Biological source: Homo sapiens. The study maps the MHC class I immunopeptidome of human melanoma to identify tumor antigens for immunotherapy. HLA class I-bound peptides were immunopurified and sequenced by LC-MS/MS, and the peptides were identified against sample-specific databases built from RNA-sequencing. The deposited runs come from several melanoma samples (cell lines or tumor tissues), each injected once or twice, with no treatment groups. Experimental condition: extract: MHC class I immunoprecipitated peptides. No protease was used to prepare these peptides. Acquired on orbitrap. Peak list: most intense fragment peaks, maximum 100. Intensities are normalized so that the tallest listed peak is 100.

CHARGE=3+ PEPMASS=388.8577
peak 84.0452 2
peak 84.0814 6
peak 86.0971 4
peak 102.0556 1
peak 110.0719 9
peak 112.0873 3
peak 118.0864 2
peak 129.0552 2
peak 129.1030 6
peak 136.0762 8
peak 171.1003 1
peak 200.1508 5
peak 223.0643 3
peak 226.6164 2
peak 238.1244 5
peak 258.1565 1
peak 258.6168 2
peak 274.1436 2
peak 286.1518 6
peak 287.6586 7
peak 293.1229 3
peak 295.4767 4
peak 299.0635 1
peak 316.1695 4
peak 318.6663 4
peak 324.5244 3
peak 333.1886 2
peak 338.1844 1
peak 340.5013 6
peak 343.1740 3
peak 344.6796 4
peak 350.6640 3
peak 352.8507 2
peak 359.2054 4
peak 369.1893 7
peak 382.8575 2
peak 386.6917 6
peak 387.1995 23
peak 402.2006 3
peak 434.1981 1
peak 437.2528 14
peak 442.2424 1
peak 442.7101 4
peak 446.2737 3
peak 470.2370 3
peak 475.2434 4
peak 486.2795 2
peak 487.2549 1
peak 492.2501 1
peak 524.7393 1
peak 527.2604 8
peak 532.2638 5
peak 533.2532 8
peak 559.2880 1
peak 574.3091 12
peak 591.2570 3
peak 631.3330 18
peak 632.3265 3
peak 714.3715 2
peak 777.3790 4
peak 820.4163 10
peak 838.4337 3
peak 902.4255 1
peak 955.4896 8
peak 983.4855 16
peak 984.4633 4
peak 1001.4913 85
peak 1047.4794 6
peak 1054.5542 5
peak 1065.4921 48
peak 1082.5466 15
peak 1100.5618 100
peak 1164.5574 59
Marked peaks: E-H2O immonium (84.0452), E immonium (102.0556), H immonium (110.0719), R-NH3 immonium (112.0873), y1+ (118.0864), Y immonium (136.0762), a2+ (258.1565), b4-H2O++ (258.6168), b2+ (286.1518), y4++ (287.6586), y5++ (316.1695), a3+ (359.2054), b3-H2O+ (369.1893), parent-H2O+++ (382.8575), b3+ (387.1995), b7-NH3++ (434.1981), y3+ (437.2528), b7++ (442.7101), b4-CH4SO+ (470.2370), b5-CH4SO+ (527.2604), y4+ (574.3091), b5+ (591.2570), y5+ (631.3330), y6-CH4SO+ (714.3715), b7-CH4SO+ (820.4163), b8-CH4SO+ (983.4855), b8+ (1047.4794), parent+ (1164.5574)
ID: RETM(ox)GHRYV
Posterior probability: 99%
PTMs: oxidation on M4 | Molecular formula: C48H77N17O15S | Bonds covered: 7 of 8 | Observed mass: 1163.551 Da